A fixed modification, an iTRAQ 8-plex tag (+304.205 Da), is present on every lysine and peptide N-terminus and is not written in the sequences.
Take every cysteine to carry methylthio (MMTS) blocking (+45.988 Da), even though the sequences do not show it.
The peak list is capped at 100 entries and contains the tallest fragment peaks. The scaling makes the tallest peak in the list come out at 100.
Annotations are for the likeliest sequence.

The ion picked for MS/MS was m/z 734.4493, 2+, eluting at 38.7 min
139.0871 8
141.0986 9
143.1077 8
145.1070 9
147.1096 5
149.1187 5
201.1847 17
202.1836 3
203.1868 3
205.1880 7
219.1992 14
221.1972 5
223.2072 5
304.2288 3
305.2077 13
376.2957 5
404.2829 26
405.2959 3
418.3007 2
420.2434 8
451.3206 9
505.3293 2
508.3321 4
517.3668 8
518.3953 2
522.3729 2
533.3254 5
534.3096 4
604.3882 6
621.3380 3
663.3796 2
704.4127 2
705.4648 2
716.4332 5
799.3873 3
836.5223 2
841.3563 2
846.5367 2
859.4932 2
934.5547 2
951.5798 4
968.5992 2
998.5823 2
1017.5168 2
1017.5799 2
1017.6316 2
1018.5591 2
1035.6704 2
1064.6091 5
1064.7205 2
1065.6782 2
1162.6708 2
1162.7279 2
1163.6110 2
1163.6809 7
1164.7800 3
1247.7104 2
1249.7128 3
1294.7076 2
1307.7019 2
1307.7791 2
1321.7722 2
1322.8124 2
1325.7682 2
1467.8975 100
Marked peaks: 451.3206 -> y1 | 508.3321 -> y2 | 1064.6091 -> y7 | 404.2829 -> b1 | 517.3668 -> b2 | 604.3882 -> b3 | 846.5367 -> b5 | 1017.5799 -> b7 | 1467.8975 -> prec
Candidate peptides:
1. VISELNGK, probability 0.98
Modifications: only the fixed ones | Chemical formula: C51[13C]14H114N16[15N]2O19 | Monoisotopic mass: 1466.8918 Da | Intensity explained: 42% | Bond coverage: 6 of 7 | Species: Homo sapiens | Precursor neutral mass: 1466.884 Da | Order not fixed by the main ion series: E4-L5

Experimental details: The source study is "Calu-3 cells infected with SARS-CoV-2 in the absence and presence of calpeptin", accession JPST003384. The material is from Homo sapiens. Proteolytic enzyme: trypsin. The mass spectrometer used for acquisition was TripleTOF 5600.